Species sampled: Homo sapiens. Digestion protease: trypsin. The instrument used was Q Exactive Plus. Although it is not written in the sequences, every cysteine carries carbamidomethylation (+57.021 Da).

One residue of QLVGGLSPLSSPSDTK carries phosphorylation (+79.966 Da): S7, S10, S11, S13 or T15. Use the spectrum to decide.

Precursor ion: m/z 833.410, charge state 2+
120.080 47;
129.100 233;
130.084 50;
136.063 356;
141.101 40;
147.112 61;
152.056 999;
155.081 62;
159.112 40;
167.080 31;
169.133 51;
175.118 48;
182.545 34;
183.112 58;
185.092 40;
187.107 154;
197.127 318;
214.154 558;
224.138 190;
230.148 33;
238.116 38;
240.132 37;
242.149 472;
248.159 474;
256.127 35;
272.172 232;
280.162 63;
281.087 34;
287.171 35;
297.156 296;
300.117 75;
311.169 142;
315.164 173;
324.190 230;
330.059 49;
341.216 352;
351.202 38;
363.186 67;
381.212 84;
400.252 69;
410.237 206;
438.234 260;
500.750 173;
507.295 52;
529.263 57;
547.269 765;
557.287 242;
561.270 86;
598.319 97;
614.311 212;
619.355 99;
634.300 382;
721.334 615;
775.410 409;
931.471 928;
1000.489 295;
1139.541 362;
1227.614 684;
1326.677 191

Checked against y7+ at 721.334 and y9+ at 931.471: S7 fits, no fit for S10. ion(s): y6+ at 634.300, y7+ at 721.334 and y9+ at 931.471 | fits: S7 | does not fit: S11. Ion evidence (y5+ at 547.269, y7+ at 721.334 and y9+ at 931.471) fits S7, not S13. The modified site is S7, giving QLVGGLS[+79.9663]PLSSPSDTK.

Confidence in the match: 0.99
Fragment ions: y1-H2O+ at 129.100, y1-NH3+ at 130.084, y1+ at 147.112, internal SP-H2O at 167.080, internal SP at 185.092, a2+ at 214.154, b2-H2O+ at 224.138, y2-H2O+ at 230.148, b2+ at 242.149, y2+ at 248.159, internal LS[+79.9663] at 281.087, internal PSD at 300.117, b3-NH3+ at 324.190, b3+ at 341.216, y3+ at 363.186, b4-NH3+ at 381.212, b5-NH3+ at 438.234, y10-H3PO4++ at 500.750, y5-H2O+ at 529.263, y5+ at 547.269, y11-H3PO4++ at 557.287, y13-H3PO4++ at 614.311, y6+ at 634.300, y7+ at 721.334, y9+ at 931.471, y10-H3PO4+ at 1000.489, y13-H3PO4+ at 1227.614, y14-H3PO4+ at 1326.677